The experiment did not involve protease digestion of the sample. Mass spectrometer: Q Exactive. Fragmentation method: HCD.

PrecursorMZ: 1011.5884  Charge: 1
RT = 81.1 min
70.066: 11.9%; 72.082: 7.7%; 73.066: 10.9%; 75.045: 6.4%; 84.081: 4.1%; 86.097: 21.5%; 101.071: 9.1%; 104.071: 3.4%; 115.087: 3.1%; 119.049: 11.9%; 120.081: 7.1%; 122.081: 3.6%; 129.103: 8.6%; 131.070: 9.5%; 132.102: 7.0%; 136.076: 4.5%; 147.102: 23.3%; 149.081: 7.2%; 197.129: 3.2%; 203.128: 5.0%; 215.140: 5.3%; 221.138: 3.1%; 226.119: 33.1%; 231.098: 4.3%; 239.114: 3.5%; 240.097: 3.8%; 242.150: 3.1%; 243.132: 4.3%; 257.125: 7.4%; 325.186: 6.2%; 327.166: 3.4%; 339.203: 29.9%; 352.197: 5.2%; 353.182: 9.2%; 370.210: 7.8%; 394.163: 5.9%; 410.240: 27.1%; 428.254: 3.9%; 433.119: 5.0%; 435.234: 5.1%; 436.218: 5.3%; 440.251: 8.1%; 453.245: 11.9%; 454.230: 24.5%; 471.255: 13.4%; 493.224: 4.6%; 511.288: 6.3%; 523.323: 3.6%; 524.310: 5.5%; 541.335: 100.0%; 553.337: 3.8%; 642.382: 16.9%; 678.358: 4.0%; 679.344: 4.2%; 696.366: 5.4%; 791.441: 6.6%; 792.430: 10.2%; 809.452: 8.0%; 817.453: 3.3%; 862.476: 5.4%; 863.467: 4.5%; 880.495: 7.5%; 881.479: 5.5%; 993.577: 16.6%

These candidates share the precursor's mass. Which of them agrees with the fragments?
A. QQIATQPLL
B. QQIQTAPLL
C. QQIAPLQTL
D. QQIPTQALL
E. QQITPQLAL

Choice E, QQITPQLAL. Series b and y, matched ions: 5 for A, 5 for B, 5 for C, 6 for D and 9 for E.

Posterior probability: 0.99
Annotation: 541.335 y5, 226.119 int(PQ), 339.203 int(PQL), 410.240 int(PQLA), 454.230 b4-NH3, 86.097 L/I immonium, 642.382 y6, 993.577 p-H2O, 471.255 b4, 453.245 b4-H2O, 70.066 P immonium, 792.430 b7-NH3, 101.071 a1, 440.251 int(QITP), 809.452 b7, 370.210 b3, 880.495 b8, 257.125 b2, 132.102 y1, 791.441 b7-H2O, 524.310 y5-NH3, 696.366 b6, 862.476 b8-H2O, 215.140 int(IT), 863.467 b8-NH3, 679.344 b6-NH3, 678.358 b6-H2O, 327.166 int(TPQ), 197.129 int(IT-H2O), 242.150 int(QI)